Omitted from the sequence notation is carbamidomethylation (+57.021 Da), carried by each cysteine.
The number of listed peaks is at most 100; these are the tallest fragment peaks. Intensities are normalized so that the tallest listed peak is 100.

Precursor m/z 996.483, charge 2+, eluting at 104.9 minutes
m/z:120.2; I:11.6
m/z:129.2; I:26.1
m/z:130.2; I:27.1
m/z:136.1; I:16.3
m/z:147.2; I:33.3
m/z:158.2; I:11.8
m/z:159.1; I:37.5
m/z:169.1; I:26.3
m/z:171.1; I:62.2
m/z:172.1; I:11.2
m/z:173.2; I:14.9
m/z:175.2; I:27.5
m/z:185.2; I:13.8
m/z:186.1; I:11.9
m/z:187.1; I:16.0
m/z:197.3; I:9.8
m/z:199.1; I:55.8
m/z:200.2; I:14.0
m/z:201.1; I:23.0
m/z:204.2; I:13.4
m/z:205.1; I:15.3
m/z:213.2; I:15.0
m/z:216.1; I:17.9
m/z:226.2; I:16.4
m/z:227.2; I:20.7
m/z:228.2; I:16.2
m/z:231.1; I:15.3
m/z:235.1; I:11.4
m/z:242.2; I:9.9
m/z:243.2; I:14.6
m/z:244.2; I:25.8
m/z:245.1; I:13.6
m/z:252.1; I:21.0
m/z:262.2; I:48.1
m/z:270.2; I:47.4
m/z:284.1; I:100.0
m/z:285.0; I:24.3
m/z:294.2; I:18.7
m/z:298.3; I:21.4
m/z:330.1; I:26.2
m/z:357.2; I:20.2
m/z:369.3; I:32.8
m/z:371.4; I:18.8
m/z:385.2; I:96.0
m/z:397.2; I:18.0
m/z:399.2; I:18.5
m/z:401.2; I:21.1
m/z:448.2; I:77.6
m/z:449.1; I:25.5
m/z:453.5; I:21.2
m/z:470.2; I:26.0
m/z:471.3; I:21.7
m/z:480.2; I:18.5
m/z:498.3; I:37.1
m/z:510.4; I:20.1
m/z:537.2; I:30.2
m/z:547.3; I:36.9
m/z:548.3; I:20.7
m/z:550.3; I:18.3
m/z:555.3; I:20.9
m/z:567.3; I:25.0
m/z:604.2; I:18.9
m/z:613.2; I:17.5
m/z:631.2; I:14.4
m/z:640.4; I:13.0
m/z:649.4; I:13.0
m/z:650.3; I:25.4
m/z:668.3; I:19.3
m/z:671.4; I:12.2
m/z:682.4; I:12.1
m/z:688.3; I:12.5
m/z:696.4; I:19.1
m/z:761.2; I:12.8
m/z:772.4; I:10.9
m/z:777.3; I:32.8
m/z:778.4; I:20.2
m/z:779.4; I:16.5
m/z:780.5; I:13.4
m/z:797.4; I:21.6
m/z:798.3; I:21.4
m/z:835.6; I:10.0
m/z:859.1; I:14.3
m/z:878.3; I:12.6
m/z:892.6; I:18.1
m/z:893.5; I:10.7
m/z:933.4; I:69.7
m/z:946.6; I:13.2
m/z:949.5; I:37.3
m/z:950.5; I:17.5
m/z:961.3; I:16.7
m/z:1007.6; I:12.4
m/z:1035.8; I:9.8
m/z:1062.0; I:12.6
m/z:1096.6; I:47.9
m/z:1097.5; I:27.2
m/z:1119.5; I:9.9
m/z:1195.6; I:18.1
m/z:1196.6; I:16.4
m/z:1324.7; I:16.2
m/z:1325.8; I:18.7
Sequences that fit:
1) TPADLGLEVFGDTEVWDK [high]
Molecular formula: C90H134N20O31
Explained intensity: 45%
Bonds covered: 14 of 17
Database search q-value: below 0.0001
Species: Mycolicibacterium smegmatis
Peaks accounted for: immonium F (120.2), y1-H2O+ (129.2), y1+ (147.2), immonium W (159.1), a2+ (171.1), b2+ (199.1), a3+ (242.2), y2-H2O+ (244.2), b3-H2O+ (252.1), y2+ (262.2), b3+ (270.2), a4+ (357.2), b4+ (385.2), y3+ (448.2), y3+ iso1 (449.1), b5-H2O+ (480.2), b5+ (498.3), b6-H2O+ (537.2), y4+ (547.3), b6+ (555.3), a7+ (640.4), b7-H2O+ (650.3), b7+ (668.3), y6+ (777.3), y6+ iso1 (778.4), b8+ (797.4), y8+ (949.5), y8+ iso1 (950.5), y9+ (1096.6), y9+ iso1 (1097.5), y10+ (1195.6), y10+ iso1 (1196.6), y11+ (1324.7)

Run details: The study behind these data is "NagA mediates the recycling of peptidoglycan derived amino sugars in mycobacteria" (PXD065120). Material from Mycolicibacterium smegmatis was analysed. Experimental condition: material: whole cells; medium: Middlebrook 7H9; time: mid-exponential phase (OD600 0.8); genotype: nagA deletion mutant. Protease: trypsin. For these measurements the instrument was Orbitrap Fusion. Fragment tolerance: 0.5 m/z.